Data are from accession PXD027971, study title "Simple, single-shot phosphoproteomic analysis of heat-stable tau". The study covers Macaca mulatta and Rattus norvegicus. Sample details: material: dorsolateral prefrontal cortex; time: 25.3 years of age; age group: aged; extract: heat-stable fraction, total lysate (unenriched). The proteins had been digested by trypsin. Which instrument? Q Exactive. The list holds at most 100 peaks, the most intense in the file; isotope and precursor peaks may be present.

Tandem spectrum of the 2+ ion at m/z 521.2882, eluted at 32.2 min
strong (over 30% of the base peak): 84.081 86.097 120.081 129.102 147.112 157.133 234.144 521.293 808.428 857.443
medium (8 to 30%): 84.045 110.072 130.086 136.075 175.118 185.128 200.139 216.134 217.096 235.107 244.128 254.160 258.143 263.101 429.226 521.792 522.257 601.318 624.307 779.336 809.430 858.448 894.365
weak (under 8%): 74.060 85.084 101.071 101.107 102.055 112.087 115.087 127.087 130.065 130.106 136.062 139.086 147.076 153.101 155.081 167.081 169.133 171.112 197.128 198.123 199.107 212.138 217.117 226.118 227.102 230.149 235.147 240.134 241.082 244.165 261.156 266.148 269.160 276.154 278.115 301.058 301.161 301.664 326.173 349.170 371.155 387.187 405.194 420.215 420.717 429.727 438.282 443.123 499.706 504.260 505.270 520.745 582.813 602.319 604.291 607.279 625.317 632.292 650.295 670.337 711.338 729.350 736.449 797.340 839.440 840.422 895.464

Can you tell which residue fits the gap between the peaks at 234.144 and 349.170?
A gap of 115.026 fits aspartate (D), residue mass 115.027.

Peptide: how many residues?
Length: 10 residues.

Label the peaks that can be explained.
- 147.112: y1
- 234.144: y2
- 349.170: y3
- 604.291: y6
- 857.443: y8
- 429.226: y8²⁺
- 185.128: b2
- 438.282: b4
- 808.428: b8
- 895.464: b9
- 129.102: y1-H2O
- 130.086: y1-NH3
- 216.134: y2-H2O
- 217.117: y2-NH3
- 839.440: y8-H2O
- 840.422: y8-NH3
- 157.133: a2
- 254.160: PR internal
- 371.155: PASD internal
- 624.307: PRPASD internal
- 84.081: imm(K-NH3)
- 86.097: imm(L/I)
- 101.107: imm(K)
- 112.087: imm(R-NH3)
- 85.084: imm(K-NH3)+i
- 130.106: y1-H2O+i
- 235.147: y2+i
- 429.727: y8²⁺+i
- 809.430: b8+i
- 858.448: y8+i

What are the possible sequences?
AIPRPASDSK
Conf.: 0.98

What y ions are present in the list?
y1, y2, y3, y6 and y8.

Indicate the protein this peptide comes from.
Protein piccolo (PCLO, F7HKA9, Macaca mulatta), residues 798 to 807 (shared; other genes: 1).

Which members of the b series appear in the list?
b2, b4, b8 and b9.